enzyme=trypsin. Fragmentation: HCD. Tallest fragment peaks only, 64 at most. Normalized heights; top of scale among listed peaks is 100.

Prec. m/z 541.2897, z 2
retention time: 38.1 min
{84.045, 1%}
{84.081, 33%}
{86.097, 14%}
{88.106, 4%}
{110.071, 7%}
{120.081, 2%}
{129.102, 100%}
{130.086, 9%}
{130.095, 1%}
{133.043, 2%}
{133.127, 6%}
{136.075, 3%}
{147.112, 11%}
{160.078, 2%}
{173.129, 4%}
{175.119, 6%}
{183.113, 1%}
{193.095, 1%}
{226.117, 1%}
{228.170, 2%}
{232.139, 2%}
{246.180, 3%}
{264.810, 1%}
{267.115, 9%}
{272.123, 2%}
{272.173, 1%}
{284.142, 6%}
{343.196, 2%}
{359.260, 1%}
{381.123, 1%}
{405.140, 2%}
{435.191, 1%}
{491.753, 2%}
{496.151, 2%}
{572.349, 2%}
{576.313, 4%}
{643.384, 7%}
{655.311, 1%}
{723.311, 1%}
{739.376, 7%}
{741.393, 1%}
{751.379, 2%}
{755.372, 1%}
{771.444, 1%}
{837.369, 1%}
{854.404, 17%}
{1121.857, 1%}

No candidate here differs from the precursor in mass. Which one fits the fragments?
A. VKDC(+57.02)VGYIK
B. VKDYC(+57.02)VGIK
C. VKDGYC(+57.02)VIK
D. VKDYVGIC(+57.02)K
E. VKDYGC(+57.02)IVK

E fits best. Per candidate, the matched b and y ions number 6 for A, 7 for B, 8 for C, 7 for D and 10 for E.

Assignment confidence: 0.99
Fragment assignments: 84.081 imm K-NH3 | 86.097 imm L/I | 129.102 y1-H2O | 130.086 y1-NH3 | 133.043 imm C(cam) | 136.075 imm Y | 147.112 y1 | 228.170 b2 | 246.180 y2 | 343.196 b3 | 359.260 y3 | 381.123 internal YGC(+57.02) | 491.753 y8(2+) | 496.151 internal DYGC(+57.02) | 576.313 y5 | 723.311 b6 | 739.376 y6 | 837.369 y7-NH3 | 854.404 y7